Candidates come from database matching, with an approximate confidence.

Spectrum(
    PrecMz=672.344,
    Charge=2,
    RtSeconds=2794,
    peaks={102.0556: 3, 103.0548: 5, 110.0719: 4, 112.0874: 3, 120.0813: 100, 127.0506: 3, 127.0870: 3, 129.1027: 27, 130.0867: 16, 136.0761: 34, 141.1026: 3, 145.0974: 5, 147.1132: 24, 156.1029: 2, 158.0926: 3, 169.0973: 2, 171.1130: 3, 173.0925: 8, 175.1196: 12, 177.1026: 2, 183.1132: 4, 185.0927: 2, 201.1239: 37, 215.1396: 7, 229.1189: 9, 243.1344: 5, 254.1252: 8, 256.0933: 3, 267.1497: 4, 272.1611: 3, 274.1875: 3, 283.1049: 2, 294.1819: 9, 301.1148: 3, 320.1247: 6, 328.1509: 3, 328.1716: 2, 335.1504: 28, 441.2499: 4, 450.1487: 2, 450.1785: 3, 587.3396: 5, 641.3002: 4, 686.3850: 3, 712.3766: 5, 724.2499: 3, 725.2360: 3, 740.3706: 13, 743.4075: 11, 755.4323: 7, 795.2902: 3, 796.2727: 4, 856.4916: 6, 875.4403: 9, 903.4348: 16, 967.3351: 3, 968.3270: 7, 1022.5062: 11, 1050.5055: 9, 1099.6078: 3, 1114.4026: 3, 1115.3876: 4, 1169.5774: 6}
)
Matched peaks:
147.11 → y1 +K
294.18 → y2 +F
441.25 → y3 +F
328.17 → b2 +(cam)-NR
641.30 → b5 +PES
740.37 → b6 +V
903.43 → b7 +Y
1050.51 → b8 +F
129.10 → y1-H2O
130.09 → y1-NH3
712.38 → a6
875.44 → a7
1022.51 → a8
102.06 → immonium E
112.09 → immonium R-NH3
120.08 → immonium F
136.08 → immonium Y
Sequence: (cam)-NRPESVYFFK
Estimated confidence: 0.50
Alternative assignments: NRPE(cam)SVYFFK 0.15

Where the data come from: The sample is from Equus caballus. Sample details: material: synovial fluid; extract: ProteoMiner depleted. Cleavage enzyme: trypsin. The spectra were recorded on Q Exactive.